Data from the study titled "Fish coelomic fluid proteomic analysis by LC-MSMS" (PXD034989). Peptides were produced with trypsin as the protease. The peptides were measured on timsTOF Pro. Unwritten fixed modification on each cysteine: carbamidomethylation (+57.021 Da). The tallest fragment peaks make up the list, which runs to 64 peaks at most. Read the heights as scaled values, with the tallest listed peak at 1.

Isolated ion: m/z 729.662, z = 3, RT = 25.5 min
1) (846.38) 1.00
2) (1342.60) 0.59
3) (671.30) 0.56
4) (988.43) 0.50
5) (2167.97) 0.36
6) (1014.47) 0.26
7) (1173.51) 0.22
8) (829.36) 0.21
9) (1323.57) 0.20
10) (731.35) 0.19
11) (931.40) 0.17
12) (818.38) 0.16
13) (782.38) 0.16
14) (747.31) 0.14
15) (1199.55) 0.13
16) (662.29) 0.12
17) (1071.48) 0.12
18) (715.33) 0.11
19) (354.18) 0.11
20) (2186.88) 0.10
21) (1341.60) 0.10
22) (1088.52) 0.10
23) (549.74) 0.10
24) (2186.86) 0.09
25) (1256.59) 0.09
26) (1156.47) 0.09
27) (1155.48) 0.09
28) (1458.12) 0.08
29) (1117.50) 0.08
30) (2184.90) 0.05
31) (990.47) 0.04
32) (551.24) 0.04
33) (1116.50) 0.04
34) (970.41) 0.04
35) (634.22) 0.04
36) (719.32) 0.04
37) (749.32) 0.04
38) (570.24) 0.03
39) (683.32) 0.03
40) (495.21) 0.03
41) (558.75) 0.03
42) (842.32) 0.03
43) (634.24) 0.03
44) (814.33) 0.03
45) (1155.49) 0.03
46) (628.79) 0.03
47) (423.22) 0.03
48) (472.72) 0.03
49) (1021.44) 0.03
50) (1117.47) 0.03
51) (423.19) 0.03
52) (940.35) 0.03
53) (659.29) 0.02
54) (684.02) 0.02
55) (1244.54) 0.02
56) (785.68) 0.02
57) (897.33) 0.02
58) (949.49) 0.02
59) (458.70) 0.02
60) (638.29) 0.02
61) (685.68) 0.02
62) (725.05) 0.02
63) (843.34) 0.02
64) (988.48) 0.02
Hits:
1. YEGHM[+15.9949]IVPAGQGTDYEEFK | confident
Modified residues: oxidation on M5
Elemental formula: C97H139N23O33S
Share of listed intensity explained: 62%
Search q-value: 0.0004
Peak annotations: y(3) (423.22), y(5) (715.33), y(7) (931.40), y(8) (988.43), y(9)^2 (558.75), y(10) (1173.51), y(11) (1244.54), y(12) (1341.60), y(12)^2 (671.30), b(5) (634.24), b(6) (747.31), b(7) (846.38), b(9) (1014.47), b(10) (1071.48), b(11) (1199.55), b(12)^2 (628.79), y(8)-18 (970.41), y(9)-18^2 (549.74), y(10)-18 (1155.49), y(10)-17 (1156.47), y(12)-18 (1323.57), y(12)-18^2 (662.29), b(6)-64 (683.32), b(7)-64 (782.38), a(6) (719.32), a(7) (818.38), internal-PAGQ (354.18)